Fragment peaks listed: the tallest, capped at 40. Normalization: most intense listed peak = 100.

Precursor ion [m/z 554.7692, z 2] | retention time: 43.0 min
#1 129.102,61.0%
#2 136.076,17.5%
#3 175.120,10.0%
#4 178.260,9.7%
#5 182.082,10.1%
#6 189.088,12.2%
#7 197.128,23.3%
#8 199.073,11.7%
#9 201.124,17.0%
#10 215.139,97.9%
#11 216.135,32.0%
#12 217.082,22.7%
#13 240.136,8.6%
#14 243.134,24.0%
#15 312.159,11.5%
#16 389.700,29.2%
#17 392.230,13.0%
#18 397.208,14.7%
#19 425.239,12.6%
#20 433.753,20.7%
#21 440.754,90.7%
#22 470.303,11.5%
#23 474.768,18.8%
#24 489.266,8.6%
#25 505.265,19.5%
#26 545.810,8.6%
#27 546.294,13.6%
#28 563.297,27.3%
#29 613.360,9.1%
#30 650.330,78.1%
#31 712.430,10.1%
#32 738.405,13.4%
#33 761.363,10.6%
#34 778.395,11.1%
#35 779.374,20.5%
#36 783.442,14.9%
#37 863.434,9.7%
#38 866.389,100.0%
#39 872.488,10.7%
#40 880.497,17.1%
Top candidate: EISESGMTVR
Posterior probability: 99%
Competing matches: none
Modifications: none
Elemental formula: C44H77N13O18S
Theoretical neutral mass: 1107.5230 Da
Error: +0.7 ppm
Intensity explained: 29%
Protein: Centrosomal protein of 170 kDa (CEP170, Q5SW79)
Position in protein: 617-626
Measured neutral mass: 1107.524 Da
Residues whose order the peaks leave open: E1-I2, G6-V9
Labelled peaks: 175.120: y1, 563.297: y5, 650.330: y6, 779.374: y7, 243.134: b2, 761.363: y7-18, 312.159: b3-18, 215.139: a2

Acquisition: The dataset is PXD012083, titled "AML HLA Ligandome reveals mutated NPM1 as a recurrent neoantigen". Sample from Homo sapiens. Sample details: clinical group: acute myeloid leukemia; extract: HLA-bound peptides (immunoprecipitation). Protease: none. The fragments were produced by HCD.